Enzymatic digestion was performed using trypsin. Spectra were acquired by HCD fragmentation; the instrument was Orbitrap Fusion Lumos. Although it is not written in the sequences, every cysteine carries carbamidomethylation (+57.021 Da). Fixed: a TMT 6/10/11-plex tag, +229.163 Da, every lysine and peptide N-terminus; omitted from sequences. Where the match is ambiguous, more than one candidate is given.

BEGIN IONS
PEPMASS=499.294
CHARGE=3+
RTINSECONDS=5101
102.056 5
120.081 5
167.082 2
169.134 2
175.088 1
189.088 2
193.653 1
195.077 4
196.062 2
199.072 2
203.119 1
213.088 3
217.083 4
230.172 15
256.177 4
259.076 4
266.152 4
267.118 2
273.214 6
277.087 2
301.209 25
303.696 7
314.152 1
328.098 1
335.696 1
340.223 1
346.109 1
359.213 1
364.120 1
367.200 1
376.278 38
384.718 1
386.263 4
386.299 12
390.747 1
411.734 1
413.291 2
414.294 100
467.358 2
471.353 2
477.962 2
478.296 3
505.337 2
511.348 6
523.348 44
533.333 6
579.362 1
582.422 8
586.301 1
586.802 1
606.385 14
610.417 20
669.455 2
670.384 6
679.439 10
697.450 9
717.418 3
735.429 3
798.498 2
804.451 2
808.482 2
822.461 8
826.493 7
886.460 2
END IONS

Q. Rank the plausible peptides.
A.
* AIPVSEM(+15.99)FK - 0.99

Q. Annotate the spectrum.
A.
ion	m/z
imm(E)	102.056
imm(F)	120.081
internal SE-CO	189.088
internal SE-H2O	199.072
internal SE	217.083
tag ion	230.172
internal EM(+15.99)-H2O	259.076
a1	273.214
internal EM(+15.99)	277.087
b1	301.209
y3-CH4SO^2	303.696
y3^2	335.696
internal SEM(+15.99)-H2O	346.109
internal SEM(+15.99)	364.120
y1	376.278
a2	386.299
b2	414.294
prec-CH4SO^3	477.962
y2-H2O	505.337
b3	511.348
y2	523.348
a4	582.422
y3-CH4SO	606.385
b4	610.417
a5	669.455
y3	670.384
b5-H2O	679.439
b5	697.450
y4-CH4SO	735.429
a6	798.498
b6-H2O	808.482
y5-CH4SO	822.461
b6	826.493
y5	886.460

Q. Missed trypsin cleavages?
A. None.

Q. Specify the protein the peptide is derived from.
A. ABC transporter substrate-binding protein (Dhaf_1947, B8FR72), residues 148 to 156.